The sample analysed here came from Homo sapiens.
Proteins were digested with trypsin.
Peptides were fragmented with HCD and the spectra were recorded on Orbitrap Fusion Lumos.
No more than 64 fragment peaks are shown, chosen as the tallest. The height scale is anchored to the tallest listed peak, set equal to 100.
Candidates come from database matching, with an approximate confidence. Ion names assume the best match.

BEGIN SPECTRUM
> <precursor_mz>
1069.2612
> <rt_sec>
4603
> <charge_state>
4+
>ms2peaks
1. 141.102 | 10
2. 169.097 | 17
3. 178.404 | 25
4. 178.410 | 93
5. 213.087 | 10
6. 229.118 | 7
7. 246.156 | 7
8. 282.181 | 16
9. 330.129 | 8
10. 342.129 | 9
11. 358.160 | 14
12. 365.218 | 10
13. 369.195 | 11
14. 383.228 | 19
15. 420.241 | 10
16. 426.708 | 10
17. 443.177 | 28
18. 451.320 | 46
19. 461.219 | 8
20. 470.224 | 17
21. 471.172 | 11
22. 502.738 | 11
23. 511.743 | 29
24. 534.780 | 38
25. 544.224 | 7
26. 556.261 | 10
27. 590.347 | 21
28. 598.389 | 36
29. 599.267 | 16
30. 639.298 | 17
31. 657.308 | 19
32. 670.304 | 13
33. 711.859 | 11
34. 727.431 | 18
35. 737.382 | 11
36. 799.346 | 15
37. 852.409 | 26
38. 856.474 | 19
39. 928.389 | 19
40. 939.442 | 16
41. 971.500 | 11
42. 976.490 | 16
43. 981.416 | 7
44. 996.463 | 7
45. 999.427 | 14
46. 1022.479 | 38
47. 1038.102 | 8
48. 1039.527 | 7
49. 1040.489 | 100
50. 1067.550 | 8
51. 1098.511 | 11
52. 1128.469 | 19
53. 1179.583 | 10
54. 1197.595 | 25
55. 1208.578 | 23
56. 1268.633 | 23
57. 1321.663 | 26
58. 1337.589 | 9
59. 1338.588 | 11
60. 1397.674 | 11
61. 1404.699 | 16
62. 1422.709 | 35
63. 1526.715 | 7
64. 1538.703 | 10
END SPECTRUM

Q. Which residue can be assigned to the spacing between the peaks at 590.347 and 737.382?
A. Here the gap is 147.035, a match for methionine (M) with oxidation with its residue mass of 147.035.

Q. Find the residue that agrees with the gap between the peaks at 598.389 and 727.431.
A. A residue mass of 129.043, that of glutamate (E), matches the observed gap of 129.042.

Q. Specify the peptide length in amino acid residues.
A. A total of 34 residues.

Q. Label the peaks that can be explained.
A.
b7	1040.489
y1	451.320
b7-18	1022.479
y6^2+	534.780
y2	598.389
b11	1422.709
int(PTED)	443.177
b5	852.409
b10	1321.663
y7	1197.595
y8	1268.633
b9	1208.578
b3	590.347
int(TPAL)	383.228
int(PTEDLT)	657.308
y4	856.474
y3	727.431
int(PA)	169.097
int(PGSVE)	470.224
int(PGSVEE)	599.267
int(PAL)	282.181
b7-64	976.490
b6	939.442
b11-18	1404.699
int(EDL)	358.160
y9	1397.674
b4	737.382
y17^2+	1098.511
y5	971.500
int(EPDE)	471.172
b1	420.241
int(PD)	213.087
int(PA-28)	141.102
y7-18	1179.583
int(PTEDL)	556.261
int(EPD)	342.129
int(EEA)	330.129
int(DL)	229.118
y10	1526.715

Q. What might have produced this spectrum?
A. [TMTpro]-DGLM[Oxidation]DSTPALTPTEDLTPGSVEEAEEAEPDEEFK[TMTpro] (firm)

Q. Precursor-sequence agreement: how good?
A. theoretical_mz=1069.2605; error=+0.7 ppm.